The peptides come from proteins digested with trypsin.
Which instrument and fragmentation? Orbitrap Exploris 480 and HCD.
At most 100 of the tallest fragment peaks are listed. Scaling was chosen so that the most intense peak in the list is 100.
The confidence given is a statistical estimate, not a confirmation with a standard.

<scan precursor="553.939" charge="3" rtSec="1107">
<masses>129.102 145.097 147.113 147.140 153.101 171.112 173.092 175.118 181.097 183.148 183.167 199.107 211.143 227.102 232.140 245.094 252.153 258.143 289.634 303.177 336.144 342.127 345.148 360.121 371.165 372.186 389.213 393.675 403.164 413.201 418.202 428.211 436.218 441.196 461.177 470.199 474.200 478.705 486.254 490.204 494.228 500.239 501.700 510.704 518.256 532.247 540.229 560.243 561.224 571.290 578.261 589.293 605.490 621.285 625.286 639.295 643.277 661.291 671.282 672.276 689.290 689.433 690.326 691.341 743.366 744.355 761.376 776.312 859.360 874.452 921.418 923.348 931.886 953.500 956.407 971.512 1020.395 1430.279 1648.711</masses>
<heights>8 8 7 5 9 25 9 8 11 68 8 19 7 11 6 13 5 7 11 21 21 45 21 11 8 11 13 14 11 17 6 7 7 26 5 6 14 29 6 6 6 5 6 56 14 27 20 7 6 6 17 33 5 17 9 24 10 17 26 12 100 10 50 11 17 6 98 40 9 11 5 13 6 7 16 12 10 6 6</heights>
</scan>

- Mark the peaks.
  - y1 +K, 147.11
- y3 +NQ, 389.21
- y4 +E, 518.26
- y5 +A, 589.29
- y7 +AT, 761.38
- y8 +I, 874.45
- y9 +P, 971.51
- y9++, 486.25
- b5, 474.20
- b6 +S, 561.22
- b7 +Q, 689.29
- y1-H2O, 129.10
- y2-NH3, 258.14
- y3-NH3, 372.19
- y4-H2O, 500.24
- y5-H2O, 571.29
- y7-H2O, 743.37
- y7-NH3, 744.36
- y9-H2O, 953.50
- b7-H2O, 671.28
- a7, 661.29
- int(PSAM(+15.99)), 403.16

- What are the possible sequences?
  APSAM(+15.99)SQPIATAENQK
Assignment confidence: firm, 99%